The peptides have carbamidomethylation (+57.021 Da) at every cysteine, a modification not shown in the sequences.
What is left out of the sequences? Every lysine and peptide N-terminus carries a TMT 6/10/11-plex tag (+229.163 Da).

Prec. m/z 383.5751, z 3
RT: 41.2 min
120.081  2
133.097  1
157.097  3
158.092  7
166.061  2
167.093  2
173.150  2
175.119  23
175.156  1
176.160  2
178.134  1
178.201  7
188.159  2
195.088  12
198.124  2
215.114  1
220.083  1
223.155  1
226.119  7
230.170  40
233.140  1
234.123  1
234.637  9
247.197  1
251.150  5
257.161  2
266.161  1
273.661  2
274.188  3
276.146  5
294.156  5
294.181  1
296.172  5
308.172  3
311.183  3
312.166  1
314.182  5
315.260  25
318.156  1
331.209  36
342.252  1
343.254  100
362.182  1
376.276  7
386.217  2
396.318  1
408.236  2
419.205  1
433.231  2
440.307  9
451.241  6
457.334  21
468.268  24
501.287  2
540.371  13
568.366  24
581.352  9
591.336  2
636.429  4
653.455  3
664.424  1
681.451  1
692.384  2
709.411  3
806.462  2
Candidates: {"LPQLHGVR": "99%"}
Modifications: only the fixed ones | Chemical formula: C49[13C]4H90N15[15N]O12 | Calculated monoisotopic mass: 1147.7029 Da | Error: +0.5 ppm | Organism: Mus musculus | Residues whose order the peaks leave open: none
Interpreted peaks: 175.119 = y1 +R, 274.188 = y2 +V, 331.209 = y3 +G, 468.268 = y4 +H, 234.637 = y4^2, 581.352 = y5 +L, 709.411 = y6 +Q, 806.462 = y7 +P, 343.254 = b1 +L, 440.307 = b2 +P, 568.366 = b3 +Q, 681.451 = b4 +L, 158.092 = y1-NH3, 257.161 = y2-NH3, 314.182 = y3-NH3, 451.241 = y4-NH3, 692.384 = y6-NH3, 664.424 = b4-NH3, 315.260 = a1, 540.371 = a3, 653.455 = a4, 157.097 = int(GV), 167.093 = int(HG-CO), 195.088 = int(HG), 198.124 = int(PQ-CO), 223.155 = int(LH-CO), 226.119 = int(PQ), 251.150 = int(LH), 294.156 = int(HGV), 308.172 = int(LHG), 230.170 = whole tag

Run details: Sample: Mus musculus. Proteins were cut into peptides with trypsin. Instrument used: Orbitrap Fusion Lumos. Fragmentation used: HCD.